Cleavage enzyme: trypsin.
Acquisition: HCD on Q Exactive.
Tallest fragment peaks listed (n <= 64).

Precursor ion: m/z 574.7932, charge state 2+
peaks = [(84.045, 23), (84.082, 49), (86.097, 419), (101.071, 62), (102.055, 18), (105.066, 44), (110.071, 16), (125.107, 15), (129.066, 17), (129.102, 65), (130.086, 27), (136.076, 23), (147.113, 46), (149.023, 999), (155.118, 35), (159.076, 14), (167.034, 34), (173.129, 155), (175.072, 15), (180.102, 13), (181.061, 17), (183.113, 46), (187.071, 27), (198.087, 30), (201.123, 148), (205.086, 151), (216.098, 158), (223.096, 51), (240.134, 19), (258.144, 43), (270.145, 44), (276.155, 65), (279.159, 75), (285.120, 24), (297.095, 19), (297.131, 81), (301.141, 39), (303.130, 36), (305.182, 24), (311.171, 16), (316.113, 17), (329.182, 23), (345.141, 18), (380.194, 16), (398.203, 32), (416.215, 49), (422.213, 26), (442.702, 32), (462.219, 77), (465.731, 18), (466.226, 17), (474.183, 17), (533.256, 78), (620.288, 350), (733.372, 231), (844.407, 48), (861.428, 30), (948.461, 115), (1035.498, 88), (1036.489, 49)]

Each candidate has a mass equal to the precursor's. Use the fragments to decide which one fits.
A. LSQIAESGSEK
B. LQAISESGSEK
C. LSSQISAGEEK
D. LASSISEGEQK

Answer C: LSSQISAGEEK.

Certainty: almost certain
Interpreted peaks: {"86.10": "imm(L/I)", "620.29": "y6", "733.37": "y7", "216.10": "int(SQ)", "173.13": "a2", "201.12": "b2", "948.46": "y9", "1035.50": "y10", "533.26": "y5", "462.22": "y4", "129.10": "y1-18", "276.16": "y2", "101.07": "imm(Q)", "416.22": "b4", "84.08": "imm(K-17)", "844.41": "y8-17", "147.11": "y1", "183.11": "b2-18", "270.15": "b3-18", "258.14": "y2-18", "303.13": "int(SSQ)", "398.20": "b4-18", "861.43": "y8", "198.09": "int(SQ-18)", "187.07": "int(GE)", "130.09": "y1-17", "422.21": "y8-18^2", "285.12": "int(SSQ-18)", "329.18": "int(SQI)", "84.05": "imm(E-18)", "102.06": "imm(E)", "465.73": "y9-18^2", "345.14": "int(SAGE)", "316.11": "int(GEE)", "466.23": "y9-17^2", "129.07": "int(AG)", "311.17": "int(SQI-18)", "175.07": "int(SS)", "159.08": "int(SA)"}